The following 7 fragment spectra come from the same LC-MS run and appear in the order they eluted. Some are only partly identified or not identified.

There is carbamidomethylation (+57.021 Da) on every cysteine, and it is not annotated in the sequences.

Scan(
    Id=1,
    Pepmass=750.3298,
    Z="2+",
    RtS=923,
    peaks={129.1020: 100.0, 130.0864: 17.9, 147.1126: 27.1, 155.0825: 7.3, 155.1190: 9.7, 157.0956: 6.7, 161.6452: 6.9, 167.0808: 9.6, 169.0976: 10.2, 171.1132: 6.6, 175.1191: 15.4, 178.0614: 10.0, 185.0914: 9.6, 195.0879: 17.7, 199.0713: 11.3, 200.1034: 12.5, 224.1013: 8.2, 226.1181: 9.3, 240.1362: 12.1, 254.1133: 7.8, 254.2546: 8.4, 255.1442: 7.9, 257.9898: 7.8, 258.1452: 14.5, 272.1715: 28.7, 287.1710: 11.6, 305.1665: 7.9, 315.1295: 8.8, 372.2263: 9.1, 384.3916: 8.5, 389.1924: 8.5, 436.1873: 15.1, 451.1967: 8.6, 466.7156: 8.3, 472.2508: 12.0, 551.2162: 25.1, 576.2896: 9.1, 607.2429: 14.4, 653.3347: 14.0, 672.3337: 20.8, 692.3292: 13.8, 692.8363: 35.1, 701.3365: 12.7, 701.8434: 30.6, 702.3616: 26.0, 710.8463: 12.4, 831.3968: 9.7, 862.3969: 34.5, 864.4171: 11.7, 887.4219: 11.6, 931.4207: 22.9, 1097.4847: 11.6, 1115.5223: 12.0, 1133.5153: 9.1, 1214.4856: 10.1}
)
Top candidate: KSAPSS(+79.97)PTLDCEK [75%]; KSAPS(+79.97)SPTLDCEK [10%]; another sequence or form [15%]
Species: Mus musculus
Fragment assignments (first sequence): y1-H2O at 129.1020, y1-NH3 at 130.0864, y1 at 147.1126, y2-H2O at 258.1452, b3 at 287.1710, y3 at 436.1873, y4 at 551.2162, y10(2+) at 607.2429, precursor-H3PO4(2+) at 701.3365, y7 at 862.3969, b9-H2O at 931.4207

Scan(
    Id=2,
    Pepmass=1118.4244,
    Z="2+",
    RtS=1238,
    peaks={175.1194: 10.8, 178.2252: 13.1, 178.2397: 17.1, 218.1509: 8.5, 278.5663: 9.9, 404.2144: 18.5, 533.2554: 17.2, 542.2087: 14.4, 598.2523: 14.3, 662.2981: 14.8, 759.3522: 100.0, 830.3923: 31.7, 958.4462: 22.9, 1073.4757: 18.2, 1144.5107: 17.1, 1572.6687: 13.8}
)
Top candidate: AGEAS(+79.97)AES(+79.97)TGAADGAAPEEGEAK [45%]; AGEAS(+79.97)AEST(+79.97)GAADGAAPEEGEAK [35%]; AGEASAES(+79.97)T(+79.97)GAADGAAPEEGEAK [10%]
Species: Mus musculus
Fragment assignments (first sequence): y2 at 218.1509, y4 at 404.2144, y5 at 533.2554, internal-PEEGE at 542.2087, b7-H3PO4 at 598.2523, y6 at 662.2981, y7 at 759.3522, y8 at 830.3923, y10 at 958.4462, y11 at 1073.4757, y12 at 1144.5107

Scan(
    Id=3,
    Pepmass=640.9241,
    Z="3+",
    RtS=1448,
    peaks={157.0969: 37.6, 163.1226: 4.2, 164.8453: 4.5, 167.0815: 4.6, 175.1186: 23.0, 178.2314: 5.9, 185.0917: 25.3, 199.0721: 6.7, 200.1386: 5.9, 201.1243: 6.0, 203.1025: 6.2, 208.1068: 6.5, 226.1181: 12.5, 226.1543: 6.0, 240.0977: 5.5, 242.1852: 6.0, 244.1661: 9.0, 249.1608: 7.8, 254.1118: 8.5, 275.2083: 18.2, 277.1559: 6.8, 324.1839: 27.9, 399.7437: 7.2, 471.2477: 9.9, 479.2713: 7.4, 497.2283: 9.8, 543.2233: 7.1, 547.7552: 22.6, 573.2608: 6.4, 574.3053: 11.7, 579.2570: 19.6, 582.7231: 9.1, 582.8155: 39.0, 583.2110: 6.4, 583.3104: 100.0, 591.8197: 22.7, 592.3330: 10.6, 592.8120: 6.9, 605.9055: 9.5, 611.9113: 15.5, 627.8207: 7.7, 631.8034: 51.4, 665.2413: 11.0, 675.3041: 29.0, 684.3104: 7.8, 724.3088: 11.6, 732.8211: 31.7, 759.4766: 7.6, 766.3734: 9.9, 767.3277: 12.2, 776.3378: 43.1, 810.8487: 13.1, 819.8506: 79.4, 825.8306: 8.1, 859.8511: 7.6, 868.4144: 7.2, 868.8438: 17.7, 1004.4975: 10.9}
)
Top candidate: SPSSDS(+79.97)WTCADASTGRR [98%]
Species: Mus musculus
Fragment assignments: a2 at 157.0969, b2-H2O at 167.0815, y1 at 175.1186, b2 at 185.0917, b3-H2O at 254.1118, y6(2+) at 324.1839, y9(2+) at 497.2283, y10(2+) at 547.7552, y16(3+) at 611.9113, y12-H3PO4(2+) at 675.3041, y13-H3PO4(2+) at 732.8211, y14-H3PO4(2+) at 776.3378, y15-H3PO4(2+) at 819.8506, y15(2+) at 868.8438

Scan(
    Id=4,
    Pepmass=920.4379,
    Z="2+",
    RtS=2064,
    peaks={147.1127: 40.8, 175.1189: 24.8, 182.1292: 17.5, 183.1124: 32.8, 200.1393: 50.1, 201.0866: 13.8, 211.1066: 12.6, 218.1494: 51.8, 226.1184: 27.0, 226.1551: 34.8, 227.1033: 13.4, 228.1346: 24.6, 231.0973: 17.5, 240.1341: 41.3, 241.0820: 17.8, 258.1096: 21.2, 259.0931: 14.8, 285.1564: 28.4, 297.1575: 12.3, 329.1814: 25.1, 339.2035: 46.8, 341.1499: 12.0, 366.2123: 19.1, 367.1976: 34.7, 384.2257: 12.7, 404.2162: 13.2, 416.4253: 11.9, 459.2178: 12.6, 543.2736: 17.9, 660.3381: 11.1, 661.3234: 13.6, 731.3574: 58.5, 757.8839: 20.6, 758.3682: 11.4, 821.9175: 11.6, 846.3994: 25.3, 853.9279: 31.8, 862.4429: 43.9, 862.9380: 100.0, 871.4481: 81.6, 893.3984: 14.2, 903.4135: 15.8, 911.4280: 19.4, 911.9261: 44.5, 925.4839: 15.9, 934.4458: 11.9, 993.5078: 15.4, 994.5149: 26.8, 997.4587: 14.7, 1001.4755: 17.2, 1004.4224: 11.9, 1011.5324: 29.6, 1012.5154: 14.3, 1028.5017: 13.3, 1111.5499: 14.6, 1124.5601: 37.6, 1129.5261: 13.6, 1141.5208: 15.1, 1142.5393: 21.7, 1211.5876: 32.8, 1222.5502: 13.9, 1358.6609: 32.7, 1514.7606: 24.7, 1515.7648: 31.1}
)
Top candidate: QVGVFSPARS(+79.97)PGTEEAK [98%]
Species: Mus musculus
Fragment assignments: y1 at 147.1127, a2 at 200.1393, internal-EA at 201.0866, b2-NH3 at 211.1066, y2 at 218.1494, b2 at 228.1346, internal-TE at 231.0973, internal-EE-H2O at 241.0820, internal-EE at 259.0931, b3 at 285.1564, y3-H2O at 329.1814, b4-H2O at 366.2123, b4-NH3 at 367.1976, b4 at 384.2257, y7 at 731.3574, y15-H3PO4(2+) at 757.8839, precursor-H3PO4(2+) at 871.4481, precursor-H2O(2+) at 911.4280, precursor-NH3(2+) at 911.9261, b9-NH3 at 925.4839, b10-H3PO4 at 1011.5324, y11-H3PO4 at 1124.5601, y11 at 1222.5502, y13-H3PO4 at 1358.6609, y15-H3PO4 at 1514.7606, y15-H3PO4 M+1 at 1515.7648

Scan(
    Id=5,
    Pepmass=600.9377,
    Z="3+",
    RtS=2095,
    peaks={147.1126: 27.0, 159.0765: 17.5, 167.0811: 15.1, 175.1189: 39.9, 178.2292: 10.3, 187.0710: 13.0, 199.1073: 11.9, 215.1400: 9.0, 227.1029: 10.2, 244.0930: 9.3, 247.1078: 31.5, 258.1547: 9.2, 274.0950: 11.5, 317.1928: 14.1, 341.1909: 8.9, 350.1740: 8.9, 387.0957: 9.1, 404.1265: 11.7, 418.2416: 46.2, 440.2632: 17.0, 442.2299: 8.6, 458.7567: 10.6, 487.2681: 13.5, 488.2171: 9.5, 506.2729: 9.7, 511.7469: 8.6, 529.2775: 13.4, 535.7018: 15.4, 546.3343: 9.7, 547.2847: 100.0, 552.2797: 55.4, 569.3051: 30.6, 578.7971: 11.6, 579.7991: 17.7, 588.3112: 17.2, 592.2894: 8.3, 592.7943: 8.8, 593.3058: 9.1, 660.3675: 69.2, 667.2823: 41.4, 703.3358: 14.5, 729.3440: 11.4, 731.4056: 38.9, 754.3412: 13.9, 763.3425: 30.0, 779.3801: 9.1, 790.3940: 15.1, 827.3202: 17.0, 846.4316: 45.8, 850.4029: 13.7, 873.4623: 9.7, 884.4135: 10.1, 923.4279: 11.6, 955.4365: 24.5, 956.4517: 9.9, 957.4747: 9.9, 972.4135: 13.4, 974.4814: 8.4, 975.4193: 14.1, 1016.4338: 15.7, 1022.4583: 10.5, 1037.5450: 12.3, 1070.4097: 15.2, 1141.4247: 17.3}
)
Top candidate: TRS(+79.97)LECQDALETAAR [95%]
Species: Mus musculus
Fragment assignments: internal-DA-CO at 159.0765, y1 at 175.1189, internal-DA at 187.0710, internal-QD at 244.0930, b2 at 258.1547, y3 at 317.1928, internal-CQD at 404.1265, y4 at 418.2416, b4-H3PO4 at 440.2632, y5-H2O at 529.2775, b8(2+) at 535.7018, y5 at 547.2847, b5-H3PO4 at 569.3051, y6 at 660.3675, b5 at 667.2823, b6-H3PO4 at 729.3440, y7 at 731.4056, b6 at 827.3202, y8 at 846.4316, y9-NH3 at 957.4747, b8-H3PO4 at 972.4135, y9 at 974.4814, b8 at 1070.4097, b9 at 1141.4247

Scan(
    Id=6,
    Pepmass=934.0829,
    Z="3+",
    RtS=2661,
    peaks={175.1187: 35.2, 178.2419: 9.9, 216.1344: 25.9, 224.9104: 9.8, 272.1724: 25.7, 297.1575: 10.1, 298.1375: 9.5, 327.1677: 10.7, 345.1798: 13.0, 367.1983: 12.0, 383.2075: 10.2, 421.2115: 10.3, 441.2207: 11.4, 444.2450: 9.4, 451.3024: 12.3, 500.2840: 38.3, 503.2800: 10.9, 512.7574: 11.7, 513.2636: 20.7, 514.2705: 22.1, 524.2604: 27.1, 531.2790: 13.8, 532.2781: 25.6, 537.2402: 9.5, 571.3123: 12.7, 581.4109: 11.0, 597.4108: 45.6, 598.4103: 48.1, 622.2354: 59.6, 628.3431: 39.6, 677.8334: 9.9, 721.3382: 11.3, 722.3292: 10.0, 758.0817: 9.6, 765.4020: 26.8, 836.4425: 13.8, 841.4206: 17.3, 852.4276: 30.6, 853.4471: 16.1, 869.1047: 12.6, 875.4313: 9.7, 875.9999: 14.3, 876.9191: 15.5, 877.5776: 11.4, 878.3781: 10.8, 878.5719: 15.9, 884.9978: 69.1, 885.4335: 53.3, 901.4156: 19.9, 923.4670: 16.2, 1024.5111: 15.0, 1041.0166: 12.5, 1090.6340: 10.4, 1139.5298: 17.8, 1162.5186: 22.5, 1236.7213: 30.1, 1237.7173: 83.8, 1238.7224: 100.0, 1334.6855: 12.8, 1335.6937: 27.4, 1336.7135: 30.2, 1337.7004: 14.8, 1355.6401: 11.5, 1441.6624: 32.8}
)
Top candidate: SRS(+79.97)QT(+79.97)PLSTAAVSSQDTASHGAPLDR [50%]; S(+79.97)RSQT(+79.97)PLSTAAVSSQDTASHGAPLDR [45%]
Species: Mus musculus
Fragment assignments (first sequence): y1 at 175.1187, y7(2+) at 383.2075, b4-H3PO4 at 441.2207, y4 at 500.2840, y10(2+) at 512.7574, y5 at 571.3123, b5-H3PO4 at 622.2354, y6 at 628.3431, y13(2+) at 677.8334, y14(2+) at 721.3382, y7 at 765.4020, y8 at 852.4276, precursor-H3PO4(3+) at 901.4156, y9 at 923.4670, y10 at 1024.5111, y21(2+) at 1041.0166, y11 at 1139.5298, b11-H3PO4 at 1162.5186, y14 at 1441.6624

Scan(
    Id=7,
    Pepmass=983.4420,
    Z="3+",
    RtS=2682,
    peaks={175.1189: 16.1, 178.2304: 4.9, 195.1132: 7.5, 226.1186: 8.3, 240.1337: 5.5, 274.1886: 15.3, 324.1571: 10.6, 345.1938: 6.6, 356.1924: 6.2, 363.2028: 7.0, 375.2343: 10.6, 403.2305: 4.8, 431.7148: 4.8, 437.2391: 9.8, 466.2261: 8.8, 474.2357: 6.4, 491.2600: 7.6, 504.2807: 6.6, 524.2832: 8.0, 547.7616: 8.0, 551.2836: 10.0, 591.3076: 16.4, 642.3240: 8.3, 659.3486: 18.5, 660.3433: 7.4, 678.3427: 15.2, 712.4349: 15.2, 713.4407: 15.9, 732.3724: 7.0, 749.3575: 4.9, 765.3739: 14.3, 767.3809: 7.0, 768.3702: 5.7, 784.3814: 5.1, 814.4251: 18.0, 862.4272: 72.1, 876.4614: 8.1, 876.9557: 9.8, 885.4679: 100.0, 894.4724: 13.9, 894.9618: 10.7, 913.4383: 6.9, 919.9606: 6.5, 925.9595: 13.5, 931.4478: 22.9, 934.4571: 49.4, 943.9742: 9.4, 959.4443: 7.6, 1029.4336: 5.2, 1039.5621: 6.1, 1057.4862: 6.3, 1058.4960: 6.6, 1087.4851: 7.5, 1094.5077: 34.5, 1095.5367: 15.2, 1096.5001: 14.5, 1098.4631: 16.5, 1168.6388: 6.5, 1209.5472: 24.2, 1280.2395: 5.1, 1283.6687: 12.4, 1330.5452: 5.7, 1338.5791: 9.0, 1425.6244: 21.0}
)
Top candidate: YKAQPAPPELNSESEDYS(+79.97)PSSSETVR [90%]
Species: Mus musculus
Fragment assignments: y1 at 175.1189, internal-PP at 195.1132, internal-QP at 226.1186, y2 at 274.1886, internal-PPE at 324.1571, b3-H2O at 345.1938, b3 at 363.2028, y3 at 375.2343, y8(2+) at 431.7148, internal-PPEL at 437.2391, y9-H3PO4(2+) at 466.2261, b4-NH3 at 474.2357, b4 at 491.2600, y4 at 504.2807, y10-H3PO4(2+) at 547.7616, internal-PPELN at 551.2836, y5 at 591.3076, b6-NH3 at 642.3240, b6 at 659.3486, y6-H2O at 660.3433, y6 at 678.3427, y7 at 765.3739, y8 at 862.4272, y9-H3PO4 at 931.4478, y9 at 1029.4336, y10-H3PO4 at 1094.5077, y20-H3PO4(2+) at 1096.5001, y11-H3PO4 at 1209.5472, y12-H3PO4 at 1338.5791, y13-H3PO4 at 1425.6244

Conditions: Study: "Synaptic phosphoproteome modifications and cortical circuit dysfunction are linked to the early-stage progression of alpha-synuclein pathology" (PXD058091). The sample originates from Mus musculus. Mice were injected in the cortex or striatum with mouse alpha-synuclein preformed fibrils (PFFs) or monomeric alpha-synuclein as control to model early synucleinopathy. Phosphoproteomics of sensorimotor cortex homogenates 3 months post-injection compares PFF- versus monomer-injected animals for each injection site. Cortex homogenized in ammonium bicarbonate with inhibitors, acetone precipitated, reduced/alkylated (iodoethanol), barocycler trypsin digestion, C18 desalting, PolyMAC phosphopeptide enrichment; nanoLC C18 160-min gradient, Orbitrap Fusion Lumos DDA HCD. Sample conditions: strain: C57; material: sensorimotor cortex homogenate; treatment: monomeric alpha-synuclein (control); time: 3 months post-injection; extract: phosphopeptide enrichment (PolyMAC). Protein cleavage by trypsin. Instrument = Orbitrap Fusion Lumos; fragmentation = HCD.